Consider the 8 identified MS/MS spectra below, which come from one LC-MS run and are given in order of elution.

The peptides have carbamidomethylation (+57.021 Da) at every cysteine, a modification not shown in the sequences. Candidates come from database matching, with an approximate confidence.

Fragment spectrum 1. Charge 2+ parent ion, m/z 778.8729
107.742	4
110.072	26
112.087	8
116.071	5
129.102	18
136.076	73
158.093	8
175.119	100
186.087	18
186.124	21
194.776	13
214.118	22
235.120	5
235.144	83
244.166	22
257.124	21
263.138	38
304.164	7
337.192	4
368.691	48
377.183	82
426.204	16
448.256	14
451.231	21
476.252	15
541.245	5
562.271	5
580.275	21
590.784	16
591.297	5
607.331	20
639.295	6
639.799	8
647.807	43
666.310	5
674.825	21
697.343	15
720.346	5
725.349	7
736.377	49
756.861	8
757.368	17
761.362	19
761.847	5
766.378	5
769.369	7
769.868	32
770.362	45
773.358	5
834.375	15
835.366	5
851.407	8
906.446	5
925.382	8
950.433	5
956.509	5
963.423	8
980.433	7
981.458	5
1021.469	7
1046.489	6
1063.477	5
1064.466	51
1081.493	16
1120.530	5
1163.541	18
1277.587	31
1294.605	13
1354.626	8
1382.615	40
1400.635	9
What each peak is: 112.087 -> imm. R-NH3, 136.076 -> imm. Y, 158.093 -> y1-NH3, 175.119 -> y1, 186.124 -> internal-VN-CO, 214.118 -> internal-VN, 235.144 -> a2, 263.138 -> b2, 304.164 -> y2, 377.183 -> b3, 426.204 -> y6++, 448.256 -> a4, 451.231 -> y3, 476.252 -> b4, 541.245 -> y8++, 590.784 -> y9++, 607.331 -> y4, 639.295 -> y10-NH3++, 639.799 -> y10-NH3++ M+1, 647.807 -> y10++, 697.343 -> y11++, 736.377 -> y5, 769.868 -> precursor-H2O++, 770.362 -> precursor-NH3++, 834.375 -> y6-NH3, 851.407 -> y6, 963.423 -> y7-NH3, 980.433 -> y7, 1063.477 -> y8-H2O, 1064.466 -> y8-NH3, 1081.493 -> y8, 1163.541 -> y9-NH3, 1277.587 -> y10-NH3, 1294.605 -> y10, 1354.626 -> a11, 1382.615 -> b11
Putative IDs:
  YVNVTEDERFER (99%)
Matched intensity: 72%

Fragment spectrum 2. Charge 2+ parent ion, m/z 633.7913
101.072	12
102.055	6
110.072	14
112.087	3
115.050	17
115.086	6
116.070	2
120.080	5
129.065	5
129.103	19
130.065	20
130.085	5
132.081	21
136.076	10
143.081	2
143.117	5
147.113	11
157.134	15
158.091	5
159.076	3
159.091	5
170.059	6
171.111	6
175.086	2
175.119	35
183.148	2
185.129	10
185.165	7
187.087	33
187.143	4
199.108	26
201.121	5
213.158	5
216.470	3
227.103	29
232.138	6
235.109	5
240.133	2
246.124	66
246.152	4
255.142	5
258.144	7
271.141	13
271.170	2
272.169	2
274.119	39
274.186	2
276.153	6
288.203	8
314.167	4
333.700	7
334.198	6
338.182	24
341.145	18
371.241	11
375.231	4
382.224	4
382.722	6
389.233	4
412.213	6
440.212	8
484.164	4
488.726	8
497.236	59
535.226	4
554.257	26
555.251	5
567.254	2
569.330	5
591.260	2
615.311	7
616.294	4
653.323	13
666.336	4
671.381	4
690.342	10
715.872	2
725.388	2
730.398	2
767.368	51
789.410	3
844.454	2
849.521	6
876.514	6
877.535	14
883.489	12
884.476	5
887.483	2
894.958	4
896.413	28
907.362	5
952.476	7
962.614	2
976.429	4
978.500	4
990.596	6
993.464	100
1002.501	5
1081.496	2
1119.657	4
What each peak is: 102.055 -> imm. E, 112.087 -> imm. R-NH3, 136.076 -> imm. Y, 158.091 -> y1-NH3, 159.091 -> imm. W, 175.119 -> y1, 199.108 -> internal-PE-CO, 227.103 -> internal-PE, 246.124 -> a2, 274.119 -> b2, 338.182 -> y2, 341.145 -> internal-PEN, 440.212 -> internal-PENV, 488.726 -> y8-NH3++, 497.236 -> y8++, 554.257 -> y4, 653.323 -> y5, 767.368 -> y6, 896.413 -> y7, 976.429 -> y8-NH3, 993.464 -> y8
Putative IDs:
  SWPENVSEYR (99%)
Matched intensity: 52%

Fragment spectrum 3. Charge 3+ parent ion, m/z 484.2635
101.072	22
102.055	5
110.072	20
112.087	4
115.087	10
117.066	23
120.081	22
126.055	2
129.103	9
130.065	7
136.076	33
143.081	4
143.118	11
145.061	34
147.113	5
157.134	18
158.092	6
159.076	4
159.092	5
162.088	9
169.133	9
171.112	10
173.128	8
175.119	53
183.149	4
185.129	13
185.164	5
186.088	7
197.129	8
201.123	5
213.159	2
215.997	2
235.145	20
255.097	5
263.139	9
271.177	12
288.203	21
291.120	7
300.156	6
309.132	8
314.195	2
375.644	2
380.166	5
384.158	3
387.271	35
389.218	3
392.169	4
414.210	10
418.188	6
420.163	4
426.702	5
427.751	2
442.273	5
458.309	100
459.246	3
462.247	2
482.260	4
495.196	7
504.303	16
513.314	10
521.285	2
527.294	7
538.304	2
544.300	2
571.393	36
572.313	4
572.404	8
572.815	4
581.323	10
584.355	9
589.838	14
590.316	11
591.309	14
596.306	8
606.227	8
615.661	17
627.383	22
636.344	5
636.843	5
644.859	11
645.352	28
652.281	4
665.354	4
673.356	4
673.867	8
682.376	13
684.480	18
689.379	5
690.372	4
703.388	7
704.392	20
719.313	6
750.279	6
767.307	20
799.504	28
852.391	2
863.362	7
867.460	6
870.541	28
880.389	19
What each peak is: 101.072 -> imm. Q, 110.072 -> imm. H, 112.087 -> imm. R-NH3, 117.066 -> a2, 143.118 -> internal-AV-CO, 145.061 -> b2, 157.134 -> internal-LA-CO, 158.092 -> y1-NH3, 171.112 -> internal-AV, 175.119 -> y1, 185.129 -> internal-LA, 185.164 -> internal-VL-CO, 186.088 -> internal-GQ, 213.159 -> internal-VL, 271.177 -> y2-NH3, 288.203 -> y2, 300.156 -> internal-ADL, 309.132 -> internal-GNH, 375.644 -> b8-NH3++, 380.166 -> internal-GNHA, 384.158 -> b8++, 387.271 -> y3, 458.309 -> y4, 504.303 -> y9++, 571.393 -> y5, 581.323 -> y11-NH3++, 589.838 -> y11++, 644.859 -> y12-H2O++, 645.352 -> y12-NH3++, 652.281 -> b7, 673.867 -> y13-NH3++, 682.376 -> y13++, 684.480 -> y6, 750.279 -> b8-NH3, 767.307 -> b8, 799.504 -> y7, 852.391 -> a9, 863.362 -> b9-NH3, 870.541 -> y8, 880.389 -> b9
Putative IDs:
  SGQGNHADLLAVLR (99%)
Matched intensity: 61%

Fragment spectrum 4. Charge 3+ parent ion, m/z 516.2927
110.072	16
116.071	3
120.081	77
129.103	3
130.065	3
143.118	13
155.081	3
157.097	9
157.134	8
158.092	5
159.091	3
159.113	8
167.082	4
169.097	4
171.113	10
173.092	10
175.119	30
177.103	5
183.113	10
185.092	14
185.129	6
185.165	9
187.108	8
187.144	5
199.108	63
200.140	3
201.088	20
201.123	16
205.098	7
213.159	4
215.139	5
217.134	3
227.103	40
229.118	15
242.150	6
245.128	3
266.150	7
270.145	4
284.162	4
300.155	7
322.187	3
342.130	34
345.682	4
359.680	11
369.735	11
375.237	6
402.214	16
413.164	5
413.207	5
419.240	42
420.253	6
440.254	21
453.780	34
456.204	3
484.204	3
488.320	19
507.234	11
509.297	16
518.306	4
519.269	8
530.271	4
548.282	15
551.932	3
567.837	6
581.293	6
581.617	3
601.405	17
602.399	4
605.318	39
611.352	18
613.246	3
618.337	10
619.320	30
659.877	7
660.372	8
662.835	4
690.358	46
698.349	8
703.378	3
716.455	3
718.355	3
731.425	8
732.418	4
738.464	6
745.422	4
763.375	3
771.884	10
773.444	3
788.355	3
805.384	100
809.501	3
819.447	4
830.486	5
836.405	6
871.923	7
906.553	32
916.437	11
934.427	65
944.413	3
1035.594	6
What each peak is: 110.072 -> imm. H, 158.092 -> y1-NH3, 175.119 -> y1, 201.123 -> a2, 229.118 -> b2, 266.150 -> internal-PSV-H2O, 284.162 -> internal-PSV, 322.187 -> internal-AHI, 369.735 -> y6++, 375.237 -> y3, 413.207 -> b4, 419.240 -> internal-PAHI, 440.254 -> y12+++, 453.780 -> y8++, 488.320 -> y4, 509.297 -> y9-H2O++, 518.306 -> y9++, 567.837 -> y10++, 581.293 -> internal-PSVEPA, 601.405 -> y5, 611.352 -> y11++, 659.877 -> y12++, 660.372 -> y12++ M+1, 738.464 -> y6, 809.501 -> y7, 906.553 -> y8, 1035.594 -> y9
Putative IDs:
  LDPSVEPAHILTVR (99%)
Matched intensity: 29%

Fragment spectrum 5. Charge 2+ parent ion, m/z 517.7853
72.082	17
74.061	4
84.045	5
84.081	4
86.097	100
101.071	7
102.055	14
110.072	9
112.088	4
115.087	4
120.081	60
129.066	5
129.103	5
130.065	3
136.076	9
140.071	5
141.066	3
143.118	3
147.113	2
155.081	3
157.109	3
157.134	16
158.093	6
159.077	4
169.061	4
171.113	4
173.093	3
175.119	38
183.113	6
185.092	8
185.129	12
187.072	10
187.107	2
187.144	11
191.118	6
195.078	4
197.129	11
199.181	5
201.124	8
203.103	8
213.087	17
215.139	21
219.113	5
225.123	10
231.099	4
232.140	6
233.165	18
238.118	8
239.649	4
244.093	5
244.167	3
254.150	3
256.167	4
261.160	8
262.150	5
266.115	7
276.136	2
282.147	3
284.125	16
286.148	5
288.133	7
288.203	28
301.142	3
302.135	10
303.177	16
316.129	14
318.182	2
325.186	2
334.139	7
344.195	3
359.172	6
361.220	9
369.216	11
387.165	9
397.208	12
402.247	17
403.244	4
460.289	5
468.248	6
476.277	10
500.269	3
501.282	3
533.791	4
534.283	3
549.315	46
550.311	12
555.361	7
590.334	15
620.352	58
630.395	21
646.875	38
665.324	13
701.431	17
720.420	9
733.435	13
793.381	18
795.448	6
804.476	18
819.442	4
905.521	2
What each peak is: 72.082 -> imm. V, 74.061 -> imm. T, 84.045 -> imm. E-H2O, 86.097 -> imm. L/I, 101.071 -> internal-AG-CO, 102.055 -> a1, 112.088 -> imm. R-NH3, 120.081 -> imm. F, 129.066 -> internal-AG, 143.118 -> internal-VA-CO, 155.081 -> internal-TA-H2O, 157.109 -> y1-H2O, 157.134 -> internal-AL-CO, 158.093 -> y1-NH3, 171.113 -> internal-VA, 173.093 -> internal-TA, 175.119 -> y1, 185.129 -> internal-AL, 191.118 -> internal-AF-CO, 203.103 -> a2, 213.087 -> b2-H2O, 219.113 -> internal-AF, 231.099 -> b2, 232.140 -> y2, 256.167 -> internal-ALA, 284.125 -> b3-H2O, 286.148 -> y3-NH3, 302.135 -> b3, 303.177 -> y3, 318.182 -> internal-AFV, 397.208 -> b4-H2O, 402.247 -> y4, 468.248 -> b5-H2O, 549.315 -> y5, 620.352 -> y6, 733.435 -> y7, 804.476 -> y8, 905.521 -> y9
Putative IDs:
  ETALAFVAGR (99%)
Matched intensity: 53%

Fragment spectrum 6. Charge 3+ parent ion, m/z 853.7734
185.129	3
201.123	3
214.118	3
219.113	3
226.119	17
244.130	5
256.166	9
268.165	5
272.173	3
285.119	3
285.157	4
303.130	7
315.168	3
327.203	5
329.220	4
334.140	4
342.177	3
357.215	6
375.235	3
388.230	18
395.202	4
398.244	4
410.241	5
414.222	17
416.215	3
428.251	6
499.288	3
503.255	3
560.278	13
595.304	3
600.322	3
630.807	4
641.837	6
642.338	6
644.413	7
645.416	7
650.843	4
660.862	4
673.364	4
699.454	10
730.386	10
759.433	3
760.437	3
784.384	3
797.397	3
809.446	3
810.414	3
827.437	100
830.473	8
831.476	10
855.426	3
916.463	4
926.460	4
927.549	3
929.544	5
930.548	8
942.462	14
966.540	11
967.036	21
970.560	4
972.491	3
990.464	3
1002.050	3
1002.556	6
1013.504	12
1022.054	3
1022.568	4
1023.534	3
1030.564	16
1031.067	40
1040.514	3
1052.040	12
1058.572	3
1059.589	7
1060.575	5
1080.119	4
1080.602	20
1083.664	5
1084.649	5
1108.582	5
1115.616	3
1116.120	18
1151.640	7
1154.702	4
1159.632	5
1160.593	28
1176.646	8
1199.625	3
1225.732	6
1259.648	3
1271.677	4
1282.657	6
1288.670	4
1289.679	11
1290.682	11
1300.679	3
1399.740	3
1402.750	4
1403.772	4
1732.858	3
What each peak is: 214.118 -> internal-GGV, 226.119 -> b3-H2O, 244.130 -> b3, 256.166 -> internal-ALA, 268.165 -> internal-PGL, 327.203 -> internal-ALAA, 329.220 -> a4, 334.140 -> internal-FAD, 357.215 -> b4, 388.230 -> y4, 410.241 -> b5-H2O, 414.222 -> y9++, 428.251 -> b5, 499.288 -> b6, 503.255 -> y5, 560.278 -> y6, 600.322 -> b12++, 641.837 -> b13-H2O++, 642.338 -> b13-H2O++ M+1, 650.843 -> b13++, 673.364 -> y7, 730.386 -> y8, 810.414 -> y9-NH3, 827.437 -> y9, 942.462 -> y10, 970.560 -> b10, 1013.504 -> y11, 1199.625 -> b12, 1259.648 -> y13, 1282.657 -> b13-H2O, 1300.679 -> b13, 1399.740 -> b14, 1732.858 -> b17
Putative IDs:
  ATALAATEKLNDTVFADPGLGDGGVR (99%)
Matched intensity: 41%

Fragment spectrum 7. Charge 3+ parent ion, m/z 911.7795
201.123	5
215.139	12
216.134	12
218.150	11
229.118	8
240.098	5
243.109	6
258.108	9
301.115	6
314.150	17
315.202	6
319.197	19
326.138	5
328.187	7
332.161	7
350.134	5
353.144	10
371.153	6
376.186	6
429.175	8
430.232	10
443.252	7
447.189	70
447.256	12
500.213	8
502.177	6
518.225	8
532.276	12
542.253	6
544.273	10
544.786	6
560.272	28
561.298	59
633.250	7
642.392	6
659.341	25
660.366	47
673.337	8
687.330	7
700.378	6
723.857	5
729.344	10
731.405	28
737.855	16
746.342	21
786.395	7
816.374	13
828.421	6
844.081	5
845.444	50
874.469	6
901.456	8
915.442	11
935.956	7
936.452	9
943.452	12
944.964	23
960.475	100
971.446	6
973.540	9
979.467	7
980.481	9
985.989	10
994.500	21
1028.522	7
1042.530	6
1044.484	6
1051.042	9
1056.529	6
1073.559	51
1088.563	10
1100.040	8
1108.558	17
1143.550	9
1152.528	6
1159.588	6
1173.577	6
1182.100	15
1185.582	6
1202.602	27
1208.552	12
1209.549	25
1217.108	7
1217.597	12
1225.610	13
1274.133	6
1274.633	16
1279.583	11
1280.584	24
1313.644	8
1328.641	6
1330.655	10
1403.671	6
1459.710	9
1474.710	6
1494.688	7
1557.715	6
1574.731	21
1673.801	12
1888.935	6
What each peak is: 201.123 -> y2-NH3, 216.134 -> internal-SK, 218.150 -> y2, 229.118 -> internal-DI, 240.098 -> internal-EQ-H2O, 243.109 -> internal-NQ, 258.108 -> internal-EQ, 301.115 -> internal-DNA, 314.150 -> internal-PSF-H2O, 315.202 -> internal-VSK, 319.197 -> y3, 328.187 -> internal-DIV, 332.161 -> internal-PSF, 350.134 -> internal-SFD, 353.144 -> b4-H2O, 371.153 -> b4, 376.186 -> internal-FDI, 430.232 -> y4-NH3, 447.189 -> internal-DPSF, 447.256 -> y4, 500.213 -> b5-H2O, 502.177 -> internal-DEQE, 518.225 -> b5, 544.273 -> y5-NH3, 560.272 -> internal-PSFDI, 561.298 -> y5, 633.250 -> b6, 659.341 -> internal-PSFDIV, 660.366 -> y6, 731.405 -> y7, 746.342 -> b7, 828.421 -> y8-NH3, 845.444 -> y8, 901.456 -> y16++, 936.452 -> y17-NH3++, 943.452 -> y9-NH3, 944.964 -> y17++, 960.475 -> y9, 985.989 -> y18-NH3++, 994.500 -> y18++, 1042.530 -> b10-H2O, 1051.042 -> y19++, 1056.529 -> y10-NH3, 1073.559 -> y10, 1100.040 -> y20-NH3++, 1108.558 -> y20++, 1159.588 -> b11, 1173.577 -> y21-NH3++, 1182.100 -> y21++, 1185.582 -> y11-NH3, 1202.602 -> y11, 1225.610 -> y22++, 1274.133 -> y23++, 1274.633 -> b12, 1313.644 -> y12-NH3, 1330.655 -> y12, 1403.671 -> b13, 1459.710 -> y13, 1557.715 -> y14-NH3, 1574.731 -> y14, 1673.801 -> y15, 1888.935 -> y17
Putative IDs:
  ADPSFDIVSKVDEQEIDNAVNQTAK (99%)
Matched intensity: 75%

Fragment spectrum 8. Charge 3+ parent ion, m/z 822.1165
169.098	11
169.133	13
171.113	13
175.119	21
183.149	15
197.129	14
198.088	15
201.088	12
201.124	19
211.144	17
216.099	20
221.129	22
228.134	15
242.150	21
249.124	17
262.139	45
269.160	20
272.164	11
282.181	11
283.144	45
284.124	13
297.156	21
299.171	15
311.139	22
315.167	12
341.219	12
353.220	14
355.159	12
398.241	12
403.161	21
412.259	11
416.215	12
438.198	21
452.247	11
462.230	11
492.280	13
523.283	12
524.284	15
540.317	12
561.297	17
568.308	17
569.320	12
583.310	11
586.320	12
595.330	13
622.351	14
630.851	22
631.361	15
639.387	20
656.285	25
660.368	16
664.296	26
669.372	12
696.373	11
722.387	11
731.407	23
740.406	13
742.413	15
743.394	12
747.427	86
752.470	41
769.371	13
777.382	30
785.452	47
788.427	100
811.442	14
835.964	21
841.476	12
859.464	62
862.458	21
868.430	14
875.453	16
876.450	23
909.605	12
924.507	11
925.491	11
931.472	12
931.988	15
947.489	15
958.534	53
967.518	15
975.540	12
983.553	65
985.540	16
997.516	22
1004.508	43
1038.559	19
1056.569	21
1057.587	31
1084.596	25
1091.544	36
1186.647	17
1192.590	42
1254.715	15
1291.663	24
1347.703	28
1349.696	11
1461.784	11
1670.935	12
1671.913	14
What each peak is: 175.119 -> y1, 228.134 -> internal-GVA, 242.150 -> b2, 282.181 -> internal-IPA, 284.124 -> internal-PAD, 299.171 -> b3, 341.219 -> internal-LGVA, 355.159 -> internal-PADA, 398.241 -> b4, 452.247 -> b5-NH3, 462.230 -> y4, 523.283 -> b6-NH3, 540.317 -> b6, 561.297 -> y5, 622.351 -> b7-NH3, 639.387 -> b7, 660.368 -> y6, 731.407 -> y7, 752.470 -> b8, 788.427 -> y8, 859.464 -> y9, 958.534 -> y10, 1057.587 -> y11, 1186.647 -> y12
Putative IDs:
  QLGVAAVIPADATAEVVAGAVVEASR (98%)
Matched intensity: 28%

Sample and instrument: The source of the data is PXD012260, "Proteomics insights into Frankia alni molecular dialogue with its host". Sample source (organism): Frankia alni ACN14a. The sample: strain: ACN14a. Cleavage enzyme: trypsin. What were the spectra measured on? Q Exactive.